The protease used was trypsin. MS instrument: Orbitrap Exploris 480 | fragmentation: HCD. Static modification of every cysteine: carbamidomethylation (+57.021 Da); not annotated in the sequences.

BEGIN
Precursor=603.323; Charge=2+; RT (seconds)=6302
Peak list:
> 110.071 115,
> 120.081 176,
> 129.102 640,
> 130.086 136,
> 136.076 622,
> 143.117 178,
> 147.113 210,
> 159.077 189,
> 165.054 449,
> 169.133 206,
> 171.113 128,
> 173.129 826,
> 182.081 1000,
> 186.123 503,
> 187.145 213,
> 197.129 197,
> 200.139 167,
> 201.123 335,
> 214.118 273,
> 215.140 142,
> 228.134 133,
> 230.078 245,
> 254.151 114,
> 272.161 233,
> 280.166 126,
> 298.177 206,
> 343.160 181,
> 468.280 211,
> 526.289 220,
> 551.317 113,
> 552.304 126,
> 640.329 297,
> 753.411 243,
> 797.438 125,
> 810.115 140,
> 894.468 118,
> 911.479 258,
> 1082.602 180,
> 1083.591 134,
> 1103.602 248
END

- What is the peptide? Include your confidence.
  TGLPVTLDNIY
Match confidence: confident, 99%

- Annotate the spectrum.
  136.08 -> immonium Y, 159.08 -> b2, 182.08 -> y1, 254.15 -> b3-18, 272.16 -> b3, 280.17 -> internal PVT-18, 298.18 -> internal PVT, 343.16 -> internal LDN, 468.28 -> b5, 526.29 -> internal PVTLD, 551.32 -> b6-18, 640.33 -> internal PVTLDN, 797.44 -> b8, 894.47 -> b9-17, 911.48 -> b9

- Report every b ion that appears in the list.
  b2, b3, b5, b8 and b9.

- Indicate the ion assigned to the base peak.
  m/z 182.081: y1, the last residue (Y), charge 1+.